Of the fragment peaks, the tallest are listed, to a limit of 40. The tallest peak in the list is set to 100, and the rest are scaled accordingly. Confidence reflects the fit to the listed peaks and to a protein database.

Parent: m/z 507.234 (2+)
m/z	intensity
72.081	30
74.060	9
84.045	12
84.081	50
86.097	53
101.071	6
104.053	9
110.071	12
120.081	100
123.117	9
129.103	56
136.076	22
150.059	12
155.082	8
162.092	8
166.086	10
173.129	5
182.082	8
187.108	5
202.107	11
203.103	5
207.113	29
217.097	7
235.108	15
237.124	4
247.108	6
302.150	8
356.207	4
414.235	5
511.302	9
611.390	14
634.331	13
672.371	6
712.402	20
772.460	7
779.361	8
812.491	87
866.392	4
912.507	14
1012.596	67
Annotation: 150.059 [y1] | 779.361 [y7] | 866.392 [y8] | 235.108 [b2] | 217.097 [b2-H2O] | 207.113 [a2] | 414.235 [ADKV internal] | 72.081 [immonium V] | 74.060 [immonium T] | 84.081 [immonium K-NH3] | 104.053 [immonium M] | 120.081 [immonium F]
ID: FSADKVDTM [0.90]
Mods: none
Molecular formula: C43H68N10O16S
Intensity explained: 36%
Backbone bonds with an ion: 3 of 8
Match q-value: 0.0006
Source protein: Nucleolar protein 58 (NOP58, Q9Y2X3)
Protein positions: 153-161

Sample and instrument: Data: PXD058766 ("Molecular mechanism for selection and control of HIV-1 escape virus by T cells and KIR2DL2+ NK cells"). Organisms in this study: Homo sapiens and Human immunodeficiency virus 1. The sample: strain: CD4.221-C*12:02; material: B lymphoblastoid cells; treatment: HIV-1 NL4-3 PolV472A infection; genotype: virus Pol V472A mutant; time: 3 days post infection; extract: HLA class I peptides (W6/32 immunoprecipitation); fraction: even fraction pool. Digestion: none; peptides measured without protease treatment. Recorded on Q Exactive HF.